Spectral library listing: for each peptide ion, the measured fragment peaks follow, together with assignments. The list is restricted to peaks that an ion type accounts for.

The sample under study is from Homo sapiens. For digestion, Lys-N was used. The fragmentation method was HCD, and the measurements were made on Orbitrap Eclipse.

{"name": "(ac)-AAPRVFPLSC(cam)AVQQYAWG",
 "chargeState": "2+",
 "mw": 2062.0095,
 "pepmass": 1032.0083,
 "ions": [[120.081, 14, "imm(F)"], [136.075, 31, "imm(Y)"], [159.092, 67, "imm(W)"], [228.134, 14, "internal VQ"], [257.124, 36, "internal QQ"], [262.118, 46, "y2"], [264.135, 12, "b3-H2O"], [292.128, 16, "internal QY"], [356.190, 7, "internal VQQ"], [363.167, 16, "internal QYA"], [418.172, 9, "internal SC(cam)AV"], [420.186, 10, "internal QQY"], [438.246, 9, "b4"], [537.312, 15, "b5"], [562.290, 12, "b10-H2O++"], [606.814, 12, "b11++"], [607.310, 12, "b11++ iso1"], [628.311, 13, "internal PLSC(cam)AV"], [684.381, 92, "b6"], [784.408, 28, "b14++"], [865.940, 22, "b15++"], [866.447, 28, "b15++ iso1"], [894.508, 48, "b8"], [963.552, 9, "b9-H2O"], [966.484, 9, "y17-H2O++"], [981.547, 18, "b9"], [1141.569, 21, "b10"], [1184.615, 14, "a11"], [1212.616, 63, "b11"], [1283.691, 41, "a12"], [1311.677, 100, "b12"], [1411.758, 12, "a13"], [1439.749, 54, "b13"], [1539.812, 16, "a14"], [1567.803, 25, "b14"], [1730.868, 13, "b15"], [1773.903, 17, "a16"], [1801.908, 26, "b16"]]}
Probability: 0.99